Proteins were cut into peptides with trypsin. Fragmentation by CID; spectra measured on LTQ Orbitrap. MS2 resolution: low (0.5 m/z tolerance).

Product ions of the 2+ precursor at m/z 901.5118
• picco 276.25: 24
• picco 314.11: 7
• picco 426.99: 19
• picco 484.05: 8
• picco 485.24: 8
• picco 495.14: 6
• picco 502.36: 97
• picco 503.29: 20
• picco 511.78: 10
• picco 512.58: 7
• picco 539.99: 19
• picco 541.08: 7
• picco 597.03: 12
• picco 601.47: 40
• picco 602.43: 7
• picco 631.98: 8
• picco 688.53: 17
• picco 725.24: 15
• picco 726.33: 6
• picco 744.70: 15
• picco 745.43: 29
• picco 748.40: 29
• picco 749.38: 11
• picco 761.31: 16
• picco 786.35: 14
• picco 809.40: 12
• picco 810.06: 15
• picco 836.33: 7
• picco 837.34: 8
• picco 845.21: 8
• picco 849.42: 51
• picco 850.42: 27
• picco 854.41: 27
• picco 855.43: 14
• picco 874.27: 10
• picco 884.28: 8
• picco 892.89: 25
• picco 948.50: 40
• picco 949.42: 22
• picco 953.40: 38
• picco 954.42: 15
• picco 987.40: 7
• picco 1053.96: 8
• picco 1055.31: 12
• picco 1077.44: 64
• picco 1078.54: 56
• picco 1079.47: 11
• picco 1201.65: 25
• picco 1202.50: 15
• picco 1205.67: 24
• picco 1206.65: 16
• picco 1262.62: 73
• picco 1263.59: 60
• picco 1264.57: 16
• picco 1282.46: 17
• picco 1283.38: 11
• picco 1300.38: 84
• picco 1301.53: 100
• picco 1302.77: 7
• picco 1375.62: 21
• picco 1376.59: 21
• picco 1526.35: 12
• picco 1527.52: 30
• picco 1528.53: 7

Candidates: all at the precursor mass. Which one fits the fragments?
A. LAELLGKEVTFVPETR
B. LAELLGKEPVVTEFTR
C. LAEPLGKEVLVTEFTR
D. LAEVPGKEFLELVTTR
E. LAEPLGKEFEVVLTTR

It is A, LAELLGKEVTFVPETR. Totals of matched b and y ions: 25 for A, 18 for B, 6 for C, 6 for D and 7 for E.

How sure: 0.99
Marked peaks:
502.36 → y4
1262.62 → y11
1077.44 → y9
1263.59 → y11 iso1
849.42 → y7
601.47 → y5 or b11 2+
948.50 → y8
953.40 → b9
748.40 → y6
854.41 → b8
850.42 → y7 iso1
1201.65 → b11
1205.67 → y10
276.25 → y2
949.42 → y8 iso1
1376.59 → y12 iso1
1375.62 → y12
503.29 → y4 iso1
426.99 → b4
688.53 → y12 2+
1206.65 → y10 iso1
725.24 → b7
1202.50 → b11 iso1
954.42 → b9 iso1
855.43 → b8 iso1
809.40 → y14 2+
749.38 → y6 iso1
845.21 → y15 2+
837.34 → b8-NH3
631.98 → y11 2+
314.11 → b3
726.33 → b7 iso1